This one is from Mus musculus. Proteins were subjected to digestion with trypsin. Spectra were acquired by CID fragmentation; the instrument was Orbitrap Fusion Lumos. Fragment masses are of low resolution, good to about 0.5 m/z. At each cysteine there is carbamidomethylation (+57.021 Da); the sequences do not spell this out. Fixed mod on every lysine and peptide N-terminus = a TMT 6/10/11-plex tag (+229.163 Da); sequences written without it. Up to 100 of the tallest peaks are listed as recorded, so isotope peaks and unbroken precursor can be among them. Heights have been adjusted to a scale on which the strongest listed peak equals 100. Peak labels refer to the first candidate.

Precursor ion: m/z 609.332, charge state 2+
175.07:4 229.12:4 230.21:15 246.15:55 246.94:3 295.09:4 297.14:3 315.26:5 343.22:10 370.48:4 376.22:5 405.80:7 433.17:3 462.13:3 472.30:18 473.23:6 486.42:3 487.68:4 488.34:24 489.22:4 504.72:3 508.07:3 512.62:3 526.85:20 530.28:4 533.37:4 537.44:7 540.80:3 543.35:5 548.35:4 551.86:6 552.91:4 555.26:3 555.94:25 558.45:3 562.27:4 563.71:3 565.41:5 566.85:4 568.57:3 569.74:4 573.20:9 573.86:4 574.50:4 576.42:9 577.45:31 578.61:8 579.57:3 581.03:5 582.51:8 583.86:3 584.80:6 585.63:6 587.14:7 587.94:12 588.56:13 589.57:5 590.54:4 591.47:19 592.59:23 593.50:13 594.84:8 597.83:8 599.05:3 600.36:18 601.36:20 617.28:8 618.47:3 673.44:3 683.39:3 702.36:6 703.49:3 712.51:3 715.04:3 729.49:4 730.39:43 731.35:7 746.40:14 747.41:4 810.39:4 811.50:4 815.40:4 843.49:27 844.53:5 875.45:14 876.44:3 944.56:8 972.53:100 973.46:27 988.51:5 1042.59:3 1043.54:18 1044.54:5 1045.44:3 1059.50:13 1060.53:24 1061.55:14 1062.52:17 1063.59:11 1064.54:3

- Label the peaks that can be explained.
  175.07  y1 +R
246.15  y2 +A
488.34  y4 +LE
617.28  y5 +E
746.40  y6 +E
875.45  y7 +E
343.22  b1 +L
472.30  b2 +E
601.36  b3 +E
730.39  b4 +E
843.49  b5 +L
972.53  b6 +E
1043.54  b7 +A
229.12  y2-NH3
315.26  a1
944.56  a6
473.23  b2 isotope
489.22  y4 isotope
618.47  y5 isotope
731.35  b4 isotope
747.41  y6 isotope
844.53  b5 isotope
876.44  y7 isotope
973.46  b6 isotope
1044.54  b7 isotope

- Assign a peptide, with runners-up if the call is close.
  LEEELEAR, almost certain